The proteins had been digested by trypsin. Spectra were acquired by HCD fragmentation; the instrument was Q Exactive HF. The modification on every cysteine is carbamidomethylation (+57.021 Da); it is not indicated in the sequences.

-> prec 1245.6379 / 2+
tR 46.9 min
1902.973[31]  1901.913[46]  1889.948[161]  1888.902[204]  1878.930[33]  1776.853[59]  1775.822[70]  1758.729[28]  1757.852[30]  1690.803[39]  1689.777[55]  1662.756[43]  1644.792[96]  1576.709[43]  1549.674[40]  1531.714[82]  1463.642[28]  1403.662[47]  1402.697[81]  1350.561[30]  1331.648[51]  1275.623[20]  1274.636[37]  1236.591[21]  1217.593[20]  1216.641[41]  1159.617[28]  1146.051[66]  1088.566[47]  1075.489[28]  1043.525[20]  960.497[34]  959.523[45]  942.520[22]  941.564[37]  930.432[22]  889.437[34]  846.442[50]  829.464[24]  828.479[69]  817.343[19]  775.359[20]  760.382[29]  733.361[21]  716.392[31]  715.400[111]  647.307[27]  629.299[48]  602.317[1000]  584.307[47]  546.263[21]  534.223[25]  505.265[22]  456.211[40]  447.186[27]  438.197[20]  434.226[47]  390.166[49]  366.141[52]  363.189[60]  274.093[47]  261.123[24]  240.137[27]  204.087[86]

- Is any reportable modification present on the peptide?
  Nope.

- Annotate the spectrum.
  363.189 -> y3 +SEK, 434.226 -> y4 +A, 505.265 -> y5 +A, 602.317 -> y6 +P, 715.400 -> y7 +I, 828.479 -> y8 +L, 941.564 -> y9 +I, 1216.641 -> y11 +CD, 1331.648 -> y12 +D, 1402.697 -> y13 +A, 1531.714 -> y14 +E, 1644.792 -> y15 +L, 1146.051 -> y21++, 733.361 -> b7, 846.442 -> b8 +I, 959.523 -> b9 +L, 1088.566 -> b10 +E, 1159.617 -> b11 +A, 1274.636 -> b12 +D, 1549.674 -> b14 +CD, 775.359 -> b14++, 1662.756 -> b15 +I, 1775.822 -> b16 +L, 1888.902 -> b17 +I, 584.307 -> y6-H2O, 629.299 -> b6-NH3, 1757.852 -> b16-H2O, 240.137 -> int(PAA), 261.123 -> int(PY), 390.166 -> int(PYE), 447.186 -> int(PYEG), 456.211 -> int(PAASE), 534.223 -> int(PYEGS), 647.307 -> int(PYEGSI)

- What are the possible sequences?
    AKPYEGSILEADCDILIPAASEK	99%

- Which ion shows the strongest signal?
  The m/z 602.317 peak is y6, meaning the last 6 residues (PAASEK), charge 1+.

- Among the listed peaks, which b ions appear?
  b7, b8, b9, b10, b11, b12, b14, b15, b16 and b17.

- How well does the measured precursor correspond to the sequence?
  The calculated m/z is 1245.6253, so the error is +10.2 ppm.